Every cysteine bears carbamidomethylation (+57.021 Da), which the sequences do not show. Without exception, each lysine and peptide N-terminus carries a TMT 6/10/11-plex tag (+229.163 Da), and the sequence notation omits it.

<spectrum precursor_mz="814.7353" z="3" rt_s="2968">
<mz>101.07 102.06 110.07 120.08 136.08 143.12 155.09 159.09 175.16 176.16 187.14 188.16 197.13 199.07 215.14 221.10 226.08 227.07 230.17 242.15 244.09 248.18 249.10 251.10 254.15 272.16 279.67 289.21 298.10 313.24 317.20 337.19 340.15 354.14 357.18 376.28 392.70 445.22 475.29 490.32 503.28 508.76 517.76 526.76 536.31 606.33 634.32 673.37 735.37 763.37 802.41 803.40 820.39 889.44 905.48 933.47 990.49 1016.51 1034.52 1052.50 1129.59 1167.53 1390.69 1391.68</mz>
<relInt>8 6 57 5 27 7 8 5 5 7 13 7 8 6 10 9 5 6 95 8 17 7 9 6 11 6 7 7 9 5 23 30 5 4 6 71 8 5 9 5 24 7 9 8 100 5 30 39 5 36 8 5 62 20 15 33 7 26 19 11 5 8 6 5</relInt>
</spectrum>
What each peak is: 101.07 = immonium Q | 102.06 = immonium E | 110.07 = immonium H | 136.08 = immonium Y | 159.09 = immonium W | 187.14 = int. LT-CO | 197.13 = int. LT-H2O | 215.14 = int. LT | 230.17 = intact tag | 242.15 = int. LQ | 244.09 = int. QD | 251.10 = int. YS | 254.15 = int. GLT-H2O | 272.16 = int. GLT | 289.21 = a1 | 298.10 = int. HC | 317.20 = b1 | 337.19 = y3^2 | 354.14 = int. SEH | 357.18 = int. LQD | 376.28 = y1 | 392.70 = y4-H2O^2 | 445.22 = y5^2 | 475.29 = a2 | 503.28 = b2 | 526.76 = y6^2 | 536.31 = y2 | 606.33 = a3 | 634.32 = b3 | 673.37 = y3 | 735.37 = a4 | 763.37 = b4 | 802.41 = y4 | 820.39 = b5 | 889.44 = y5 | 905.48 = a6 | 933.47 = b6 | 1016.51 = b7-H2O | 1034.52 = b7 | 1052.50 = y6 | 1129.59 = b8-H2O | 1167.53 = y7 | 1390.69 = b10
Call: SWMEGLTLQDYSEHCK - 99%
PTMs: only the fixed ones
Chemical formula: C101[13C]8H166N24[15N]2O33S2
Theoretical neutral mass: 2441.1761 Da
Precursor error: +3.3 ppm
Protein: 26S proteasome non-ATPase regulatory subunit 14 (Psmd14, O35593)
Position in protein: 224-239

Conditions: Taxon: Mus musculus. The proteins had been digested by trypsin. Note that the data were acquired on Q Exactive with HCD fragmentation.